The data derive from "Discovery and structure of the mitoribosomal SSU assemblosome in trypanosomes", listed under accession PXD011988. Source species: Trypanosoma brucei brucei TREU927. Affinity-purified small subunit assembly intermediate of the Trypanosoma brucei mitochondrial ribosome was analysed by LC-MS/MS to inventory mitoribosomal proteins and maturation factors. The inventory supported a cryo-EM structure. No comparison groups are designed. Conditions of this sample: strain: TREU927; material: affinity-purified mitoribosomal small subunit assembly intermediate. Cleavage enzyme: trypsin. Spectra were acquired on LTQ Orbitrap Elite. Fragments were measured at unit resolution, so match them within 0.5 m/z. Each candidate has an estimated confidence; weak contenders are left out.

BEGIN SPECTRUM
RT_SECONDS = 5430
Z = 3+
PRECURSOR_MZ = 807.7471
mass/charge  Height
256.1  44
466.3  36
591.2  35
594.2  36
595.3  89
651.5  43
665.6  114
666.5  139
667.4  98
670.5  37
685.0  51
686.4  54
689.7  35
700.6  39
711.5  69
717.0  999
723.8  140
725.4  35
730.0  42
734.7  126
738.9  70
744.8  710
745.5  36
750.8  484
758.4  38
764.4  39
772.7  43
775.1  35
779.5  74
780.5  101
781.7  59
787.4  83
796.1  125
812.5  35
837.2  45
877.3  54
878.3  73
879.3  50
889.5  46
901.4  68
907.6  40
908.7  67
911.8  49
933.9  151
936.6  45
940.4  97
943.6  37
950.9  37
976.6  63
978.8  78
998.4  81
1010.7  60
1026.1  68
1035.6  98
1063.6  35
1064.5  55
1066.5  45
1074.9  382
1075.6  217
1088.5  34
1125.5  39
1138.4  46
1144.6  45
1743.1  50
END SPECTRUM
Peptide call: ATTPGQLEGVPAELQQLAEAFTK with a sodium ion in place of a proton (+21.982 Da) (unlocalised) (0.90)
Protein: Uncharacterized protein (Tb11.03.0475, Q387J1) | Location: 84-106 | Protein's organism: Trypanosoma brucei | Observed mass: 2420.219 Da
Interpreted peaks: 466.3 -> y4; 595.3 -> y5; 666.5 -> y6; 779.5 -> y7; 907.6 -> y8; 1035.6 -> y9; 723.8 -> y13++; 933.9 -> y17++; 1026.1 -> y19++; 1074.9 -> y20++; 1125.5 -> y21++; 976.6 -> b10; 1144.6 -> b12; 978.8 -> b19++; 1138.4 -> b22++; 889.5 -> y8-H2O; 256.1 -> b3-H2O; 651.5 -> b7-H2O; 685.0 -> b14-H2O++